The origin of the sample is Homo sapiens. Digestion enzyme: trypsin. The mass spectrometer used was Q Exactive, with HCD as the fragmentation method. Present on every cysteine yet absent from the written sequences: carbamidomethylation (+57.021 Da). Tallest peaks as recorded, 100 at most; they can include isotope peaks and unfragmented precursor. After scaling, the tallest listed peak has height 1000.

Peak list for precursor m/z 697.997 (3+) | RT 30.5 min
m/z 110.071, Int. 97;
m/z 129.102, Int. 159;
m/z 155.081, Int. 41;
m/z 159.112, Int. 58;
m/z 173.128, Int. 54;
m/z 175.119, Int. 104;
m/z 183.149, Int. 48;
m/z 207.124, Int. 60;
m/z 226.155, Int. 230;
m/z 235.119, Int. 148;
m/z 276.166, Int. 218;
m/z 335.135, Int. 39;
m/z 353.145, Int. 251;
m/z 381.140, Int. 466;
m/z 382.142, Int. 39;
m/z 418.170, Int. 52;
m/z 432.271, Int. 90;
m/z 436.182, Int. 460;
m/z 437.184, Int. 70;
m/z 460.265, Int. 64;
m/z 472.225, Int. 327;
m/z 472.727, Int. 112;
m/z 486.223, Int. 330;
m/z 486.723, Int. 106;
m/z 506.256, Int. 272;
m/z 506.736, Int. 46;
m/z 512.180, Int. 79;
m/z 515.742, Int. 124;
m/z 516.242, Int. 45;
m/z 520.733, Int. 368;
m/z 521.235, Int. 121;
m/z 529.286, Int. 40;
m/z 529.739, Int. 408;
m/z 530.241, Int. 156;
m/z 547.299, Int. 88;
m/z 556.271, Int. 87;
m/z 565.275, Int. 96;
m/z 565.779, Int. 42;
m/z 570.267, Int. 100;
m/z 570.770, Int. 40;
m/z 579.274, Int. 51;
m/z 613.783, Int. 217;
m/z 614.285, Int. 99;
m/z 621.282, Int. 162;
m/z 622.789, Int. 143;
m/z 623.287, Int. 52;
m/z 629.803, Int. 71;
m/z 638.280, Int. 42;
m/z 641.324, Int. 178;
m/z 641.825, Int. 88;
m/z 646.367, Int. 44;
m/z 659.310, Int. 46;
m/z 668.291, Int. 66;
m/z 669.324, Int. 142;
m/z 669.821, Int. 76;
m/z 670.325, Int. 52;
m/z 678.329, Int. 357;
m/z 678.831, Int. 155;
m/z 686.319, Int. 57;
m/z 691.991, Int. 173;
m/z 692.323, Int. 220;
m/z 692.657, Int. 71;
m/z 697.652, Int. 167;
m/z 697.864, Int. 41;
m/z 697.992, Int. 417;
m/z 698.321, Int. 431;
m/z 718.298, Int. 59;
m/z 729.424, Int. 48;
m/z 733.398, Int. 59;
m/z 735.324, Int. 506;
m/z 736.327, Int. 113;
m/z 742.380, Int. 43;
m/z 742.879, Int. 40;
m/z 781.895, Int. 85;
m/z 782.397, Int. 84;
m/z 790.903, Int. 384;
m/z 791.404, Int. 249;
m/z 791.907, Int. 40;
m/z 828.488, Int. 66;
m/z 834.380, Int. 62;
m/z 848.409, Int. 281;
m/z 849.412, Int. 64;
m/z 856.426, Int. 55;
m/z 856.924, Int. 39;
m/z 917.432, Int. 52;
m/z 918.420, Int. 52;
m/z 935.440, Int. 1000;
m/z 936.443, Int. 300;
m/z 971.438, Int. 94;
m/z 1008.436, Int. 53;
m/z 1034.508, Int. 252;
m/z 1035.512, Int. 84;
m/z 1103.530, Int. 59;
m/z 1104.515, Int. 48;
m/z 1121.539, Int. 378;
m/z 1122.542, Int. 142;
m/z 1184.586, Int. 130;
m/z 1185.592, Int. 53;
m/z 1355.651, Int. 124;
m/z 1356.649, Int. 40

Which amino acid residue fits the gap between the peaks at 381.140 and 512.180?
With a residue mass of 131.040, methionine (M) matches the gap of 131.040.

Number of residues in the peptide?
A total of 19 residues.

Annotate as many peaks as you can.
y1 175.119, y2 276.166, y4 506.256, y5 621.282, y6 735.324, y7 848.409, y8 935.440, y9 1034.508, y10 1121.539, y11 2+ 629.803, y12 1355.651, y12 2+ 678.329, y13 2+ 742.380, y14 2+ 790.903, y15 2+ 856.426, b4 381.140, b5 512.180, b8 834.380, b9 971.438, b9 2+ 486.223, b10 2+ 529.739, b11 2+ 579.274, b12 2+ 622.789, y6-NH3 718.298, y8-H2O 917.432, y8-NH3 918.420, y10-H2O 1103.530, y10-NH3 1104.515, y12-H2O 2+ 669.324, y14-H2O 2+ 781.895, b10-H2O 2+ 520.733, b11-H2O 2+ 570.267, b12-H2O 2+ 613.783, a4 353.145, precursor-H2O 3+ 691.991, precursor 3+ 697.992, int(GP) 155.081, int(PH-CO) 207.124, int(PK) 226.155, int(PH) 235.119, int(PKPH) 460.265, int(PKPHS) 547.299, int(PKPHSV) 646.367, Imm-H 110.071, b4 M+1 382.142, b9 2+ M+1 486.723, b10-H2O 2+ M+1 521.235, b10 2+ M+1 530.241, b11-H2O 2+ M+1 570.770, b12-H2O 2+ M+1 614.285, b12 2+ M+1 623.287, y12-H2O 2+ M+1 669.821, y12-H2O 2+ M+2 670.325, y12 2+ M+1 678.831, precursor-H2O 3+ M+1 692.323, precursor-H2O 3+ M+2 692.657, precursor 3+ M+1 698.321, y6 M+1 736.327, y13 2+ M+1 742.879, y14-H2O 2+ M+1 782.397, y14 2+ M+1 791.404, y14 2+ M+2 791.907, y7 M+1 849.412, y15 2+ M+1 856.924, y8 M+1 936.443, y9 M+1 1035.512, y10 M+1 1122.542, y12 M+1 1356.649

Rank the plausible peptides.
[-17.0265]-QDGPMPKPHSVSLNDTETR
P(correct): 99%
Also possible: none close

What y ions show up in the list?
y1, y2, y4, y5, y6, y7, y8, y9, y10, y11, y12, y13, y14 and y15.